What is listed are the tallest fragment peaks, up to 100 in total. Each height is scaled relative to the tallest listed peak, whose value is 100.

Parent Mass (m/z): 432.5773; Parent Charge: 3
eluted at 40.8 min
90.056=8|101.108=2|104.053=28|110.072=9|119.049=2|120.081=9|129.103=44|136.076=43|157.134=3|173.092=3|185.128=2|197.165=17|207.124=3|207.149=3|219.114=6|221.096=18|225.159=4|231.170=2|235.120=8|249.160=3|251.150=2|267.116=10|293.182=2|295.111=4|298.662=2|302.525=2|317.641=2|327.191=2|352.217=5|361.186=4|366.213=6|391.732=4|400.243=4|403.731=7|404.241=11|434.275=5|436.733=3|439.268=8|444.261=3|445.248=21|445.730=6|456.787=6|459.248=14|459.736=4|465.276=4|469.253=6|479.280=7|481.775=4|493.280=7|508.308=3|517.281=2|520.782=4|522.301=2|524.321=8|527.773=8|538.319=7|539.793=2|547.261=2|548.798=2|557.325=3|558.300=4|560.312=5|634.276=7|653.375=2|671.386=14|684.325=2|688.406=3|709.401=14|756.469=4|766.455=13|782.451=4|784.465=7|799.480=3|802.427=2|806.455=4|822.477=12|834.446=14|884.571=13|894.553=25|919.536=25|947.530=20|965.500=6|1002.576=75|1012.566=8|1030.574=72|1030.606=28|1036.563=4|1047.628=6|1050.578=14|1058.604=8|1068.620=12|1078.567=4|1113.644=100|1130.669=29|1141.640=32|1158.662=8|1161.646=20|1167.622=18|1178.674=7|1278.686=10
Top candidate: KLADRSKIYMA - 0.99
Elemental formula: C57H98N16O16S
Intensity explained: 19%
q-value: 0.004
Protein: Sulfhydryl oxidase 1 (QSOX1, O00391)
Assignments: 90.056 (y1) | 221.096 (y2) | 527.773 (y9^2+) | 1167.622 (y10) | 671.386 (b6) | 799.480 (b7) | 400.243 (b7^2+) | 456.787 (b8^2+) | 538.319 (b9^2+) | 225.159 (b2-NH3) | 653.375 (b6-H2O) | 327.191 (b6-H2O^2+) | 782.451 (b7-NH3) | 391.732 (b7-NH3^2+) | 894.553 (b8-H2O) | 1058.604 (b9-NH3) | 101.108 (a1) | 104.053 (Imm-M) | 136.076 (Imm-Y)

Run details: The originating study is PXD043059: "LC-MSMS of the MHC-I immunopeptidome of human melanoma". Species sampled: Homo sapiens. Experimental condition: extract: MHC class I immunoprecipitated peptides. No protease digestion was performed before the peptides were measured. What were the spectra measured on? orbitrap.